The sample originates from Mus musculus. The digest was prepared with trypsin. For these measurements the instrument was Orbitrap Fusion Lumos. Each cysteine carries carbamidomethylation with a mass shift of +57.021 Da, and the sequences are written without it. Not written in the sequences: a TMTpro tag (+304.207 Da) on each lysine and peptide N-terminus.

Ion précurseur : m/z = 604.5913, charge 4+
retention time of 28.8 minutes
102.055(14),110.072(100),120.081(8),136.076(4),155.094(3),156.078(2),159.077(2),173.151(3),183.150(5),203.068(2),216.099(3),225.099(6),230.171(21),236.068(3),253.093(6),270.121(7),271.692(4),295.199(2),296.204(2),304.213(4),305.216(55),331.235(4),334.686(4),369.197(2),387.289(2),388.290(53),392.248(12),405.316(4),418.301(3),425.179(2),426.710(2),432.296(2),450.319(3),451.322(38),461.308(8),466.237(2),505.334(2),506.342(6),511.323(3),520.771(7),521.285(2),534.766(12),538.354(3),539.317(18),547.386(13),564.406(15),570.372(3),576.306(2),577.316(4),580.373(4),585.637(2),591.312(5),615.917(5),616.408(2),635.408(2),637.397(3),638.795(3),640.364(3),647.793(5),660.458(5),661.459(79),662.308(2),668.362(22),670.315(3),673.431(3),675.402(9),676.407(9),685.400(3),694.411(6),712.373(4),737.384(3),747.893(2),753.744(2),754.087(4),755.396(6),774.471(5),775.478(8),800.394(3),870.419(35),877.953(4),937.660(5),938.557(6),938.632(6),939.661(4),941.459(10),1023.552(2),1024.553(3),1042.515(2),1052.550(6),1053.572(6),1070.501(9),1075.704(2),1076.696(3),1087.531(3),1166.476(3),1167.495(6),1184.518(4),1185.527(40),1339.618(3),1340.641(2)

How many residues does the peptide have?
13 residues long.

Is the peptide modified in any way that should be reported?
No.

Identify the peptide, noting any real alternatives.
SFESDAEDHKPLK - 0.99

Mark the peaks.
| m/z | ion |
|---|---|
| 110.072 | H immonium |
| 661.459 | y3 |
| 305.216 | whole tag |
| 1185.527 | b8 |
| 451.322 | y1 |
| 870.419 | b5 |
| 668.362 | b3 |
| 539.317 | b2 |
| 564.406 | y2 |
| 102.055 | E immonium |
| 547.386 | y4²⁺ |
| 392.248 | b1 |
| 941.459 | b6 |
| 1070.501 | b7 |
| 120.081 | F immonium |
| 225.099 | internal DH-CO |
| 253.093 | internal DH |
| 755.396 | b4 |
| 615.917 | y5²⁺ |
| 331.235 | y3²⁺ |
| 877.953 | b10²⁺ |
| 737.384 | b4-H2O |
| 685.400 | internal DHK |
| 570.372 | internal HK |
| 640.364 | a3 |
| 511.323 | a2 |
| 673.431 | y6²⁺ |
| 203.068 | internal SD |
| 585.637 | b10³⁺ |